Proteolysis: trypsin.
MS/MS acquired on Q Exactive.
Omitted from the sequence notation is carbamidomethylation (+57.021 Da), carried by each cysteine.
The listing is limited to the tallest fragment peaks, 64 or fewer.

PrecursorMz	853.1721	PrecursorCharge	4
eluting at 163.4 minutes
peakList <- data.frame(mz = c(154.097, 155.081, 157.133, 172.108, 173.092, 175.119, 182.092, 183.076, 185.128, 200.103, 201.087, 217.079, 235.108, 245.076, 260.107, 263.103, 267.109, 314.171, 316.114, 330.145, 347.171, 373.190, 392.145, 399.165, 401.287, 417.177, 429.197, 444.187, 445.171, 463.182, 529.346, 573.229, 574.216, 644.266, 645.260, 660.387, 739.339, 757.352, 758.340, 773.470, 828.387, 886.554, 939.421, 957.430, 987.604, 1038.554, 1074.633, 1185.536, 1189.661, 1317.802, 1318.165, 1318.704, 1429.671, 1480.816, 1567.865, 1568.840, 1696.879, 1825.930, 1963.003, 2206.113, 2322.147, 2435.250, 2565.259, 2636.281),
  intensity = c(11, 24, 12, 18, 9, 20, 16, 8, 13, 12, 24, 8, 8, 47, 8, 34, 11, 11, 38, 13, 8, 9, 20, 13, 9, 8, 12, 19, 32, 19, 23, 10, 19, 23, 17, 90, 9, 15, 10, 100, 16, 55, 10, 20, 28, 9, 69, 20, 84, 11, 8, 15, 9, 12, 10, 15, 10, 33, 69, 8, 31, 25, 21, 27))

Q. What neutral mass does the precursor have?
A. (m/z − 1.00728) × 4 = 3408.659 Da.

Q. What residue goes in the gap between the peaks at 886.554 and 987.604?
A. It works out to 101.050, which fits threonine (T) (residue mass 101.048).

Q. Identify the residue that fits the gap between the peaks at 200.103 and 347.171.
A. The match is phenylalanine (F): gap 147.068, residue mass 147.068.

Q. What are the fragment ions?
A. 157.13 [internal-AI-CO] | 172.11 [a2] | 173.09 [internal-EA-CO] | 175.12 [y1] | 182.09 [b2-H2O] | 183.08 [b2-NH3] | 185.13 [internal-AI] | 200.10 [b2] | 201.09 [internal-EA] | 235.11 [internal-FD-CO] | 245.08 [internal-DE] | 260.11 [internal-MQ] | 263.10 [internal-FD] | 267.11 [internal-HE] | 314.17 [internal-EAI] | 316.11 [internal-DEA] | 330.15 [b3-NH3] | 347.17 [b3] | 373.19 [internal-IMQ] | 392.15 [internal-FDE] | 401.29 [y3] | 429.20 [internal-DEAI] | 444.19 [b4-H2O] | 445.17 [b4-NH3] | 463.18 [internal-AFDE] | 529.35 [y4] | 573.23 [b5-H2O] | 574.22 [b5-NH3] | 644.27 [b6-H2O] | 660.39 [y5] | 757.35 [b7-H2O] | 758.34 [b7-NH3] | 773.47 [y6] | 828.39 [b8-H2O] | 886.55 [y7] | 957.43 [b9-H2O] | 987.60 [y8] | 1074.63 [y9] | 1185.54 [b11-H2O] | 1189.66 [y10] | 1318.17 [y22++] | 1429.67 [b13-H2O] | 1480.82 [y12] | 1567.87 [y13] | 1696.88 [y14] | 1825.93 [y15] | 1963.00 [y16] | 2322.15 [y19] | 2435.25 [y20]

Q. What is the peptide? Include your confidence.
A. QAFDEAIAELDMLHEESYKDSTLIMQLLR
How sure: secure, 99%

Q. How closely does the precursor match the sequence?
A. Theory gives m/z 853.1718; the error is then +0.3 ppm.

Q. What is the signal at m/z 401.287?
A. That peak, m/z 401.287, is y3: the last 3 residues (LLR), charge 1+.

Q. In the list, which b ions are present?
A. b2 and b3.

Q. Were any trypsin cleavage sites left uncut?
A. 1 found, after K19.